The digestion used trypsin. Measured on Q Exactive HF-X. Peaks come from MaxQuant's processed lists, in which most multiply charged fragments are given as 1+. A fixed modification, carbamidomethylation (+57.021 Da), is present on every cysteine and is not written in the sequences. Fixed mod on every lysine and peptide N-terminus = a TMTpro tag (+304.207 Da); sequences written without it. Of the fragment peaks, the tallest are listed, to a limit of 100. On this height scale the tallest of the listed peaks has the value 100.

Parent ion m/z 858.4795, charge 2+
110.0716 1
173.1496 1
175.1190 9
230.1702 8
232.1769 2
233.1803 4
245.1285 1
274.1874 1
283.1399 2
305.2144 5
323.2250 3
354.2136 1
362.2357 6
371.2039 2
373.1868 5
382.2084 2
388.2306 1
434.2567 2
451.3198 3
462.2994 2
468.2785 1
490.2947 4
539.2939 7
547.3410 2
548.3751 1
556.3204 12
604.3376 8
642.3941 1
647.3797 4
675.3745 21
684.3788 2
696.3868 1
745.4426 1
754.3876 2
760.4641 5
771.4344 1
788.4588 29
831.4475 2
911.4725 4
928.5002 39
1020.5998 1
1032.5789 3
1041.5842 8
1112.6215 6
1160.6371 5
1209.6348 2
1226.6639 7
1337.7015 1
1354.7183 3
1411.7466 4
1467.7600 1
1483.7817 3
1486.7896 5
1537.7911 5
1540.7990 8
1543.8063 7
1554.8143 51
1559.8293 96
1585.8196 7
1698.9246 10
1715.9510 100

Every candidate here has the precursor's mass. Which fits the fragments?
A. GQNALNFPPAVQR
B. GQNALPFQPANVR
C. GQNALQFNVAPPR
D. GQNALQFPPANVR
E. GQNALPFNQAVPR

GQNALPFQPANVR, listed as B.

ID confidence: 0.99
Peak annotations:
- y1, 175.1190
- y2, 274.1874
- PAN internal, 283.1399
- whole tag, 305.2144
- b1, 362.2357
- y3-NH3, 371.2039
- PFQ internal, 373.1868
- PANV internal, 382.2084
- y3, 388.2306
- a2, 462.2994
- b2, 490.2947
- y5-NH3, 539.2939
- y5, 556.3204
- b3, 604.3376
- a4, 647.3797
- b4, 675.3745
- y6, 684.3788
- a5, 760.4641
- b5-NH3, 771.4344
- b5, 788.4588
- y7, 831.4475
- y8-NH3, 911.4725
- y8, 928.5002
- b7, 1032.5789
- y9, 1041.5842
- y10, 1112.6215
- b8, 1160.6371
- y11-NH3, 1209.6348
- y11, 1226.6639
- y12-NH3, 1337.7015
- y12, 1354.7183
- precursor, 1715.9510